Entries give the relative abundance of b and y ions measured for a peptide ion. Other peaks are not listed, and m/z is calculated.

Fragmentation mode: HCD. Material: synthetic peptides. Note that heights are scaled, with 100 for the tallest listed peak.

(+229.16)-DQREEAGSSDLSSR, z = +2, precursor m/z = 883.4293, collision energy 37
175.119		11 y(1)
262.151		3 y(2)
345.197		10 b(1)
349.183		3 y(3)
462.267		48 y(4)
473.256		2 b(2)
577.294		2 y(5)
629.357		3 b(3)
647.305		2 y(12)++
652.799		15 b(10)++
709.341		3 b(11)++
711.334		100 y(13)++
751.358		2 y(7)
752.857		3 b(12)++
758.399		2 b(4)
796.373		5 b(13)++
808.380		4 y(8)
879.417		9 y(9)
887.442		4 b(5)
958.479		1 b(6)
1008.459		5 y(10)
1137.502		7 y(11)
1304.592		25 b(10)
1417.676		1 b(11)
1421.661		1 y(13)
1591.740		3 b(13)

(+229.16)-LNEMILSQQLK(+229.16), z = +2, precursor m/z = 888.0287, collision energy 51
343.254		54 b(1)
376.276		21 y(1)
457.297		51 b(2)
489.360		7 y(2)
586.340		100 b(3)
617.418		2 y(3)
717.380		42 b(4)
830.464		11 b(5)
943.548		3 b(6)

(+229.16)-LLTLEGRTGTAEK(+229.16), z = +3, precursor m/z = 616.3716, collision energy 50
343.254		100 b(1)
376.276		68 y(1)
456.338		73 b(2)
505.318		30 y(2)
524.801		5 y(8)++
557.386		74 b(3)
576.355		24 y(3)
670.470		19 b(4)
677.403		6 y(4)
734.425		15 y(5)
799.513		17 b(5)
835.472		12 y(6)
856.534		8 b(6)
1048.595		2 y(8)
1290.721		4 y(10)

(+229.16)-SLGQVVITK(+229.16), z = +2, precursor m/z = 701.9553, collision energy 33
317.202		84 b(1)
376.276		76 y(1)
430.286		73 b(2)
477.323		100 y(2)
487.308		37 b(3)
590.407		85 y(3)
615.366		80 b(4)
689.476		80 y(4)
714.435		80 b(5)
788.544		33 y(5)
813.503		55 b(6)
916.603		11 y(6)
926.587		31 b(7)
973.624		32 y(7)
1027.635		14 b(8)
1086.708		16 y(8)

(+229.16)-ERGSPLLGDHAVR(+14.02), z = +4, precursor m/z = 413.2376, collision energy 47
189.135		100 y(1)
248.653		19 y(4)++
258.161		25 b(2)++
286.671		22 b(3)++
288.203		35 y(2)
330.187		65 b(4)++
359.240		79 y(3)
378.714		21 b(5)++
379.212		7 y(11)+++
435.256		21 b(6)++
491.798		3 b(7)++
496.299		19 y(4)
520.309		4 b(8)++
572.335		3 b(3)
577.822		5 b(9)++
659.367		3 b(4)
668.347		6 y(6)
756.420		5 b(5)
781.432		3 y(7)
869.504		6 b(6)